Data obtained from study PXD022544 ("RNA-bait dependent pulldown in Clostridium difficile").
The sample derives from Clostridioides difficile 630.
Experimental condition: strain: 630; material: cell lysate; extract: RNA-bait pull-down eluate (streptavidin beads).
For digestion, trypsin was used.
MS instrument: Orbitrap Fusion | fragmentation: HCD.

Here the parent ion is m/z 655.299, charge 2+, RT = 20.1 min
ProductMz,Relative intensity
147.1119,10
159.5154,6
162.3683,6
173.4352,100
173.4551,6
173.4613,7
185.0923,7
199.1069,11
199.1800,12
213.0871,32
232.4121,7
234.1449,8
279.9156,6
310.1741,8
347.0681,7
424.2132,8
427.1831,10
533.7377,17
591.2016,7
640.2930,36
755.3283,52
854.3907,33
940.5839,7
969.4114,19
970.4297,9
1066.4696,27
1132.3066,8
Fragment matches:
147.1119  y1+ +K
310.1741  y2+ +Y
424.2132  y3+ +N
640.2930  y5+ +SE
755.3283  y6+ +N[+0.9840]
854.3907  y7+ +V
969.4114  y8+ +D
1066.4696  y9+ +P
533.7377  y9++
185.0923  int. PD-CO
199.1069  int. TP
213.0871  int. PD
427.1831  int. PDVN[+0.9840]
Candidate sequences: {"AATPDVN[+0.9840]SENYK": "high"}
Mods: deamidation on N7
Molecular formula: C55H84N14O23
Theoretical neutral mass: 1308.5834 Da
Bonds covered: 8 of 11
Protein's organism: Clostridioides difficile
Neutral mass: 1308.583 Da
Order not fixed by the main ion series: A1-T3, S8-E9